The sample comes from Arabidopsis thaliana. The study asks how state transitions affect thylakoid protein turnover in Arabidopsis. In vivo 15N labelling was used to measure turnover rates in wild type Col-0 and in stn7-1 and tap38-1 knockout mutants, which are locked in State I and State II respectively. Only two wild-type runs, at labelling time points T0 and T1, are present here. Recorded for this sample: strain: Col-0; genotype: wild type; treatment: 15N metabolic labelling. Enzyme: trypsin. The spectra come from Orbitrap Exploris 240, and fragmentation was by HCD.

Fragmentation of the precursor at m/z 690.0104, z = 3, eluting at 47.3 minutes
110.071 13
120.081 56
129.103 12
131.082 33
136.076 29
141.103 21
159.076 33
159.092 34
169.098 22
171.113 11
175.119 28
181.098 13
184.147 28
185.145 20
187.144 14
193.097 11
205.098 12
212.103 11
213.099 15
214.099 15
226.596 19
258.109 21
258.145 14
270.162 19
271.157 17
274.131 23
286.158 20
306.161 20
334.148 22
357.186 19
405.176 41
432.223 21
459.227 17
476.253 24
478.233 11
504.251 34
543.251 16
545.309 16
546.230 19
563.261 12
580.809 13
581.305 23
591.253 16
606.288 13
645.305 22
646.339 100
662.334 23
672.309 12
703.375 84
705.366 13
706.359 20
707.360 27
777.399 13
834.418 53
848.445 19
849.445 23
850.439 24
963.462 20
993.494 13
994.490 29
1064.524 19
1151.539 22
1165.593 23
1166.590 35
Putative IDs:
* SAVGYQPTLSTEMGTLQER - high
Monoisotopic mass: 2066.9943 Da | Precursor mass error: +7.3 ppm | Share of listed intensity explained: 27% | Bonds covered: 12 of 18 | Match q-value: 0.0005 | From protein: ATP synthase subunit beta, chloroplastic (atpB, P19366) | Protein positions: 294-312 | Protein's organism: Arabidopsis thaliana | Peptide ends: one end was not made by the enzyme
Identified fragments: 175.12: y1+, 432.22: y3+, 545.31: y4+, 703.38: y6+, 834.42: y7+, 963.46: y8+, 1064.52: y9+, 1151.54: y10+, 159.08: b2+, 258.15: b3+, 478.23: b5+, 606.29: b6+, 131.08: a2+, 136.08: immonium Y